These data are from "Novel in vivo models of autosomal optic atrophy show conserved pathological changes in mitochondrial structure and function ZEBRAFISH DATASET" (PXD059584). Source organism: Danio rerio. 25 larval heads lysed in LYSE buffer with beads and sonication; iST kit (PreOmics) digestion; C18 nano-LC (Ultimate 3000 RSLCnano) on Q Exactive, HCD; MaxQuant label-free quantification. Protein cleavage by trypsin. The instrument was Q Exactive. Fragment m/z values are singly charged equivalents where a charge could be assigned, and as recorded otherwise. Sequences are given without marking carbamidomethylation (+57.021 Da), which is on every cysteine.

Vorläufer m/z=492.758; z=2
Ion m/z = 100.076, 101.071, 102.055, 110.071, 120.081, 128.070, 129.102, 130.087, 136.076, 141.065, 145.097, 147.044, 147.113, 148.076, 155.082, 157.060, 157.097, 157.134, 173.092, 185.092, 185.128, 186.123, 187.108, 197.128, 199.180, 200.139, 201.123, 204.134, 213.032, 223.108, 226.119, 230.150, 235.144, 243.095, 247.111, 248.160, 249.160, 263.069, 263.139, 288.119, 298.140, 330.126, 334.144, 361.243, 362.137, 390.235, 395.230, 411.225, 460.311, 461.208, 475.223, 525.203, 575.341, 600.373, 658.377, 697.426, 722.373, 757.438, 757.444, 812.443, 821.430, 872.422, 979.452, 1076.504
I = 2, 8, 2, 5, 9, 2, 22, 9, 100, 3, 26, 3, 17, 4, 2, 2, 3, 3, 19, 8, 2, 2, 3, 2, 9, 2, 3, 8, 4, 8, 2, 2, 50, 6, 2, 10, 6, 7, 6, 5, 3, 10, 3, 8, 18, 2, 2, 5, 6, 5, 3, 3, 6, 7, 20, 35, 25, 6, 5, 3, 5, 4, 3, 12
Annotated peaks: 147.113 (y1) | 248.160 (y2) | 361.243 (y3) | 460.311 (y4) | 575.341 (y5) | 722.373 (y6) | 411.225 (y7 2+) | 263.139 (b2) | 525.203 (b4) | 129.102 (y1-H2O) | 130.087 (y1-NH3) | 230.150 (y2-H2O) | 658.377 (y6-CH4SO) | 757.444 (y7-CH4SO) | 235.144 (a2) | 247.111 (VM(ox) internal) | 263.069 (M(ox)D internal) | 362.137 (VM(ox)D internal) | 461.208 (VM(ox)DV internal) | 475.223 (M(ox)DVI internal) | 136.076 (immonium Y)
Possible peptides: {"YVM(ox)DVITK": "high, 99%"}
PTMs: oxidation on M3 | Molecular formula: C44H73N9O14S | Share of listed intensity explained: 56% | Bond coverage: 7 of 7 | Organism: Danio rerio | Precursor neutral mass: 983.501 Da